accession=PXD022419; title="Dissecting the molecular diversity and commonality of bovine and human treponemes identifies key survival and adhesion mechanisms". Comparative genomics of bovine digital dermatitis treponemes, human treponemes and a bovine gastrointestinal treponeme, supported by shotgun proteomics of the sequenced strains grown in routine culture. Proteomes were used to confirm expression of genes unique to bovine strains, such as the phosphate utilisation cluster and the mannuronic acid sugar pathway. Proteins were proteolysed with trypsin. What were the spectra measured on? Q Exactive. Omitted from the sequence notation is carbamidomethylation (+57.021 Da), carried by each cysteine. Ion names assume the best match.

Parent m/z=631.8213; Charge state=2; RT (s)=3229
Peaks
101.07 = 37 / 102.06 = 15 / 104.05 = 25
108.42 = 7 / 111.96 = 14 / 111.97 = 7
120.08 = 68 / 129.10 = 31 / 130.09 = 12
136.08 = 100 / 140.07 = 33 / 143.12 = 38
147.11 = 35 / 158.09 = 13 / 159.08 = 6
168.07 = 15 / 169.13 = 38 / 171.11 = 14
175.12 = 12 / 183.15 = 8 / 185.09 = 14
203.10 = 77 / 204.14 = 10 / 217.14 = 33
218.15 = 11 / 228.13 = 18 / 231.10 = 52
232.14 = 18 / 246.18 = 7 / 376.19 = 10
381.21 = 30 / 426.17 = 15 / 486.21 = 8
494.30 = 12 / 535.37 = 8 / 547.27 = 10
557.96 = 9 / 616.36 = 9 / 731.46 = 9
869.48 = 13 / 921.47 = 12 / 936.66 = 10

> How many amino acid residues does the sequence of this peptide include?
The peptide has 10 residues.

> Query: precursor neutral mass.
The expression (m/z − 1.00728) × 2 evaluates to 1261.628 Da.

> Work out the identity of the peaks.
y1 = 147.11; y2 = 218.15; y3 = 381.21; y4 = 494.30; y7 = 869.48; b2 = 231.10; y1-H2O = 129.10; y1-NH3 = 130.09; a2 = 203.10; internal YFD = 426.17; Imm-E = 102.06; Imm-F = 120.08; Imm-Y = 136.08

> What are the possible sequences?
TEYFDIIYAK [99%]

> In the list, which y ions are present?
y1, y2, y3, y4 and y7.

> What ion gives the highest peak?
The m/z 136.08 peak is Imm-Y, meaning the immonium ion of tyrosine.

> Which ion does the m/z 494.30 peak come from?
m/z 494.30 is assigned as y4, that is, the last 4 residues (IYAK), charge 1+.